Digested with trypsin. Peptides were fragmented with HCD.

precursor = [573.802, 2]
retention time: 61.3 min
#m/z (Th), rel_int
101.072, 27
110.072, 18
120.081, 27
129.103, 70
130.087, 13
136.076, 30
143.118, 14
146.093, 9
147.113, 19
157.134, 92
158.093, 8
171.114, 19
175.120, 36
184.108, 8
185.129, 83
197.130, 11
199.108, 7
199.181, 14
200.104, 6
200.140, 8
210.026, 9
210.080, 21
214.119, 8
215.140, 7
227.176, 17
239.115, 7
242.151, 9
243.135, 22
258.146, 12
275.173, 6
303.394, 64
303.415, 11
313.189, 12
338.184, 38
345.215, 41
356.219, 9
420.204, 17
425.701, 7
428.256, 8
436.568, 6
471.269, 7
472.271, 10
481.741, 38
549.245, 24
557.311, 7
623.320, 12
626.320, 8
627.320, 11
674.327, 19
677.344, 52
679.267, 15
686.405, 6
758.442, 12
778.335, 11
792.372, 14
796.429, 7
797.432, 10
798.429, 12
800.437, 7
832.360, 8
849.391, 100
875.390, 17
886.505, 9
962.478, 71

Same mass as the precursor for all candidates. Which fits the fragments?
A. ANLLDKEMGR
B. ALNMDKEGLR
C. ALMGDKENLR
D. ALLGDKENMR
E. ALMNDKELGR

D; ALLGDKENMR.

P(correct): 99%
Annotated peaks: internal-LG-CO 143.118 | a2 157.134 | y1-NH3 158.093 | internal-LG 171.114 | y1 175.120 | b2 185.129 | internal-LL-CO 199.181 | internal-LL 227.176 | internal-KE 258.146 | y3 420.204 | y8++ 481.741 | y4 549.245 | y5 677.344 | y6 792.372 | y7-NH3 832.360 | y7 849.391 | y8 962.478